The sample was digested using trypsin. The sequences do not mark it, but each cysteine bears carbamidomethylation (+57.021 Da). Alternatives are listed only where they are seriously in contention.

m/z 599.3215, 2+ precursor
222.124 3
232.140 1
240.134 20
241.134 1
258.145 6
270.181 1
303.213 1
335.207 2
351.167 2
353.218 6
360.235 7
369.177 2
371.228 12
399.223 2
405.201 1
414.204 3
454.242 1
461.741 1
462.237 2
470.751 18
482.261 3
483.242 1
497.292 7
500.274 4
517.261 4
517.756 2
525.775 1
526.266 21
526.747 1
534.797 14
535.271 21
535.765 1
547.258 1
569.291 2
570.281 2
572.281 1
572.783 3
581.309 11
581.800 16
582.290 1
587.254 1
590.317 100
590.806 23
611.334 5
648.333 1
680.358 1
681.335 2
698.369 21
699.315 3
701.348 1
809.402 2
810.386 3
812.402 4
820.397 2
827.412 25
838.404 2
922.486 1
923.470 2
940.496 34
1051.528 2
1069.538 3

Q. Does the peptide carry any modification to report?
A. No, there is none to report.

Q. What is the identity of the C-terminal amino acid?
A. K = lysine.

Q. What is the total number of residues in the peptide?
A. Residue count: 10.

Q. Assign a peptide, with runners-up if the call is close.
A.
  EKLESNHGRK (very high, 99%)

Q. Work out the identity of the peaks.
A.
240.134: b2-H2O+
241.134: b2-H2O+ iso1
258.145: b2+
303.213: y2+
353.218: b3-H2O+
360.235: y3+
371.228: b3+
405.201: y7-H2O++
414.204: y7++
461.741: y8-H2O++
462.237: y8-NH3++
470.751: y8++
482.261: b4-H2O+
483.242: b4-NH3+
497.292: y4+
500.274: b4+
517.261: b9-H2O++
517.756: b9-NH3++
526.266: b9++
534.797: y9++
569.291: b5-H2O+
570.281: b5-NH3+
590.317: prec-H2O++
590.806: prec-NH3++
611.334: y5+
680.358: y6-H2O+
681.335: y6-NH3+
698.369: y6+
701.348: b6+
809.402: y7-H2O+
810.386: y7-NH3+
820.397: b7-H2O+
827.412: y7+
838.404: b7+
922.486: y8-H2O+
923.470: y8-NH3+
940.496: y8+
1051.528: b9+

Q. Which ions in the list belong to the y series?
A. y2, y3, y4, y5, y6, y7, y8 and y9.